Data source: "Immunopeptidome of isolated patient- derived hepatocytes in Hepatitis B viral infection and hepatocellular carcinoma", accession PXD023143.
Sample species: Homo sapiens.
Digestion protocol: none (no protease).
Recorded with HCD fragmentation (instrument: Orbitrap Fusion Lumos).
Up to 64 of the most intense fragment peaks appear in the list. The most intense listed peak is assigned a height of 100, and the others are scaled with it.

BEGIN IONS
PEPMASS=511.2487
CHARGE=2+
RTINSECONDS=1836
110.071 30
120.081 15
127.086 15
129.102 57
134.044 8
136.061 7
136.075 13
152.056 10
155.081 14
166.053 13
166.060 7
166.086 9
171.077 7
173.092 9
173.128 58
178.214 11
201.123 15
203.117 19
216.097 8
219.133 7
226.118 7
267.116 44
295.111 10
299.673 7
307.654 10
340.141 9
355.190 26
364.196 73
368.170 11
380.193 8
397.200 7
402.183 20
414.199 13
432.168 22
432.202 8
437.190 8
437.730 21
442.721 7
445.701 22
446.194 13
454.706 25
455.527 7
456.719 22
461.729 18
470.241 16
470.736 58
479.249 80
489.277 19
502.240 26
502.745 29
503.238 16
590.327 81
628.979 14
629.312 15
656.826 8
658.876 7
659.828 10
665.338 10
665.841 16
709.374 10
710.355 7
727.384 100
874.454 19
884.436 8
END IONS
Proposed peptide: M[+15.9949]FHTRNSL 99%
Mods: oxidation on M1 | Molecular formula: C43H68N14O13S | Intensity explained: 50% | Backbone bonds with an ion: 6 of 7 | Neutral mass: 1020.483 Da
Identified fragments:
110.071  immonium H
120.081  immonium F
201.123  y2-18
219.133  y2
295.111  b2
355.190  y6-18^2+
364.196  y6^2+
368.170  b3-64
402.183  b6^2+
432.168  b3
437.190  b7-17^2+
437.730  y7^2+
445.701  b7^2+
479.249  precursor-64^2+
489.277  y4
502.240  precursor-18^2+
502.745  precursor-18^2+ isotope
590.327  y5
709.374  y6-18
710.355  y6-17
727.384  y6
874.454  y7